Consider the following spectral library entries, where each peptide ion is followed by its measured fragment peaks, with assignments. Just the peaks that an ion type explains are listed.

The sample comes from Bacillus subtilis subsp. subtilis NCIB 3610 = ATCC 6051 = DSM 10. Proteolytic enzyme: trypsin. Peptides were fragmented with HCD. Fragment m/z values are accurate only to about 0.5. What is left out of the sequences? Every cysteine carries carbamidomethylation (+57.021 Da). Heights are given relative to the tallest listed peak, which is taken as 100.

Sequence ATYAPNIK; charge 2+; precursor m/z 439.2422
260.2:11% = y2
318.1:11% = b3-H2O
336.1:3% = b3
374.2:8% = y3
375.2:3% = y3 isotope
471.2:100% = y4
472.2:16% = y4 isotope
504.3:3% = b5
542.3:50% = y5
543.2:11% = y5 isotope
705.3:49% = y6
706.3:14% = y6 isotope
806.4:5% = y7
Match confidence: 99%

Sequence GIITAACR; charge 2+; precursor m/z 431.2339
284.1:6% = b3
317.1:4% = y2-H2O
318.1:11% = y2-NH3
335.0:5% = y2
367.2:2% = b4-H2O
385.2:4% = b4
406.2:21% = y3
407.2:2% = y3 isotope
460.1:4% = y4-NH3
477.2:50% = y4
478.2:9% = y4 isotope
578.2:100% = y5
579.3:15% = y5 isotope
691.3:41% = y6
692.3:10% = y6 isotope
Match confidence: 99%